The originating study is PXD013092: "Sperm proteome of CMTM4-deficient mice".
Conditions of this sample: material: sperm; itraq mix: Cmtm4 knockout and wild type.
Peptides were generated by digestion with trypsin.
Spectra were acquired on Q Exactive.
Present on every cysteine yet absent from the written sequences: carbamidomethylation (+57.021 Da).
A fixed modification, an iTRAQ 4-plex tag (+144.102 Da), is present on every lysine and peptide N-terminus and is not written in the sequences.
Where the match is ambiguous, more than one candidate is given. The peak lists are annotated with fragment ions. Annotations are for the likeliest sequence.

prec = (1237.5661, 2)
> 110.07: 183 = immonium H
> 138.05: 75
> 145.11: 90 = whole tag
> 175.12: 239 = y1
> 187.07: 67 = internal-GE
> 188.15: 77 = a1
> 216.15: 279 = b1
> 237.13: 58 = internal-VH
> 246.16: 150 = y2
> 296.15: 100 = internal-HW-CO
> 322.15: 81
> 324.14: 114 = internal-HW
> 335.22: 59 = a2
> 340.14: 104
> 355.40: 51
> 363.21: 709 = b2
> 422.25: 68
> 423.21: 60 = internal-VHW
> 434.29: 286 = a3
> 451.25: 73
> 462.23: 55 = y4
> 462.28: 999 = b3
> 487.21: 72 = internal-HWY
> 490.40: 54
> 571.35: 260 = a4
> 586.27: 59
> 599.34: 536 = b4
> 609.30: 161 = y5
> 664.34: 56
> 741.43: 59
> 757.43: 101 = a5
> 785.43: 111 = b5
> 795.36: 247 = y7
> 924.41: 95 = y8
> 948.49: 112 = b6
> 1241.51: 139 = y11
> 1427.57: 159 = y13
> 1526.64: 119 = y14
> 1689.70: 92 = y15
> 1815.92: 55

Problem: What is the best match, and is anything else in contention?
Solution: AFVHWYVGEGMEEGEFSEAR (prob. 99%)

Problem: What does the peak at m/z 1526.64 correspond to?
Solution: The signal at m/z 1526.64 is annotated y14: the last 14 residues (VGEGMEEGEFSEAR), charge 1+.

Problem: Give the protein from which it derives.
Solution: Tubulin alpha-1A chain (Tuba1a, P68369), residues 403 to 422; it is shared, with other genes numbering 6.